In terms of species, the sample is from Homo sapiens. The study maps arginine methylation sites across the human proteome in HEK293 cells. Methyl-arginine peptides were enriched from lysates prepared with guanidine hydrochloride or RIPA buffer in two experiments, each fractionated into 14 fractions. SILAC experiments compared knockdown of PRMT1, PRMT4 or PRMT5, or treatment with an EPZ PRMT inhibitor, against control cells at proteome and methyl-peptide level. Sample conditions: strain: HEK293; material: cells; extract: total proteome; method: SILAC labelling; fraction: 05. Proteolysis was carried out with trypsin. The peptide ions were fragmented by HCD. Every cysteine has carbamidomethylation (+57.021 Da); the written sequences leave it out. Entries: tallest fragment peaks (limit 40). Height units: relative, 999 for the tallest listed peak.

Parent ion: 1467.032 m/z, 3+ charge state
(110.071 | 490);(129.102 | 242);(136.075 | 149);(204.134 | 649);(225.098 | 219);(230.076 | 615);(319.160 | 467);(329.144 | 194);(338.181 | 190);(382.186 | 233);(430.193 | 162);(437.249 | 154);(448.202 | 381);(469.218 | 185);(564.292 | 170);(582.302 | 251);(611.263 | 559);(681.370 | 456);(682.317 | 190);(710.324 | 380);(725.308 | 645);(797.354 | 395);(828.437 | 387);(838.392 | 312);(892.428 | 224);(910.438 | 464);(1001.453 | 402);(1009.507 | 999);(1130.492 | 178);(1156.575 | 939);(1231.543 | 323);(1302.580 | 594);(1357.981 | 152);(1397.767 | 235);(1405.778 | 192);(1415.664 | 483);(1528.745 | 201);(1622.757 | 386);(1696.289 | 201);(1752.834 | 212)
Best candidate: DNVPFHSLVFPCSALGAEDNYTLVSHLIATEYLNYEDGK (confidence 99%)
Mods: only the fixed ones; Formula: C198H292N48O64S; Explained intensity: 87%; Species: Homo sapiens; Residues whose order the peaks leave open: D1-N2, P4-H6, P11-V24, S25-H26, G38-K39
Peak labels:
m/z 204.134: y2
m/z 319.160: y3
m/z 448.202: y4
m/z 611.263: y5
m/z 725.308: y6
m/z 838.392: y7
m/z 1001.453: y8
m/z 1130.492: y9
m/z 1231.543: y10
m/z 1302.580: y11
m/z 1415.664: y12
m/z 1528.745: y13
m/z 1752.834: y15
m/z 230.076: b2
m/z 329.144: b3
m/z 710.324: b6
m/z 797.354: b7
m/z 910.438: b8
m/z 1009.507: b9
m/z 1156.575: b10
m/z 129.102: y1-H2O
m/z 430.193: y4-H2O
m/z 892.428: b8-H2O
m/z 225.098: int HS
m/z 338.181: int HSL
m/z 382.186: int PFH
m/z 437.249: int HSLV
m/z 469.218: int PFHS
m/z 582.302: int PFHSL
m/z 681.370: int PFHSLV
m/z 110.071: Imm-H
m/z 136.075: Imm-Y